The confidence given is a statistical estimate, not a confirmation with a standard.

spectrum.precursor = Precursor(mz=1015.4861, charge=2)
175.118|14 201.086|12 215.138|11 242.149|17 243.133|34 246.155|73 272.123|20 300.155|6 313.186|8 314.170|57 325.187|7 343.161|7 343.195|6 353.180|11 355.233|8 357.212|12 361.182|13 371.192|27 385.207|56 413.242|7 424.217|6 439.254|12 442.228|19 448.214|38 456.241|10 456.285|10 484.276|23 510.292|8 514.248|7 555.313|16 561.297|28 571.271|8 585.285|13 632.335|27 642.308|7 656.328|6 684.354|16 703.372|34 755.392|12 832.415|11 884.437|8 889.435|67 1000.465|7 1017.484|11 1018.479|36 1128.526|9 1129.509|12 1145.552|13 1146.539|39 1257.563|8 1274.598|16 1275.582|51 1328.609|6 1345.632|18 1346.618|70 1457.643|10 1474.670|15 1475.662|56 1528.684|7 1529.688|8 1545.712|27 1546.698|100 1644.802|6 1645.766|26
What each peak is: y1 = 175.118; y2 = 246.155; y3 = 361.182; y4 = 448.214; y5 = 561.297; y6 = 632.335; y7 = 703.372; y8 = 832.415; y9 = 889.435; y10 = 1018.479; y11 = 1146.539; y12 = 1275.582; y13 = 1346.618; y14 = 1475.662; y15 = 1546.698; y16 = 1645.766; b2 = 243.133; b3 = 314.170; b4 = 385.207; b5 = 484.276; b6 = 555.313; b7 = 684.354; b8 = 755.392; b9 = 884.437; y10-H2O = 1000.465; y11-H2O = 1128.526; y11-NH3 = 1129.509; y12-H2O = 1257.563; y13-H2O = 1328.609; y14-H2O = 1457.643; y15-H2O = 1528.684; a2 = 215.138; a4 = 357.212; EA internal = 201.086; AAV internal = 242.149; EAA internal = 272.123; VAE internal = 300.155; AAVA internal = 313.186; AALS internal = 343.195; EAAV internal = 371.192; y15-H2O 13C = 1529.688
Best match: LEAAVAEAEQQ(+0.98)GEAALSDAR 0.95
Matched intensity: 81% | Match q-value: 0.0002 | Protein: Keratin, type II cuticular Hb5 (KRT85, P78386) | Organism: Homo sapiens

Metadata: Organism of origin: Homo sapiens. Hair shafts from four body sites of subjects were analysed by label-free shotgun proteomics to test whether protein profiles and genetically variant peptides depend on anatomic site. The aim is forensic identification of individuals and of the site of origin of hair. Proteins were subjected to digestion with trypsin. Fragmentation by HCD; spectra measured on Q Exactive.